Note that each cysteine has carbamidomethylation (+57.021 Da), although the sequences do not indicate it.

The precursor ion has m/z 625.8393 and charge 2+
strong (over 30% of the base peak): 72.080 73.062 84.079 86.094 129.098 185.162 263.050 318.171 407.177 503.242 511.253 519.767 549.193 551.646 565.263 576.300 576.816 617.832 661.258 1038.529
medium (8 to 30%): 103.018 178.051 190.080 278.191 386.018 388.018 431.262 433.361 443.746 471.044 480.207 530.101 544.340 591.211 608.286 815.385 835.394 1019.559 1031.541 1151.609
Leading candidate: VIQDNHIINGK
Assignment confidence: good
Mods: none; Theoretical neutral mass: 1249.6779 Da; Explained intensity: 43%; Bond coverage: 5 of 10; Residues the ladder does not order: Q3-H6, N9-K11
Labelled peaks: 318.17 (y3); 431.26 (y4); 544.34 (y5); 1038.53 (y9); 519.77 (y9^2+); 1151.61 (y10); 576.30 (y10^2+); 511.25 (y9-NH3^2+); 185.16 (a2); 72.08 (Imm-V); 84.08 (Imm-K-NH3); 86.09 (Imm-L/I)

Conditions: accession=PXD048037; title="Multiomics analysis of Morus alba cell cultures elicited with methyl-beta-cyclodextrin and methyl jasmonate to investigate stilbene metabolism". The sample was prepared from Morus alba. The peptides come from proteins digested with trypsin. Recorded with CID fragmentation (instrument: 6550 iFunnel Q-TOF LC/MS).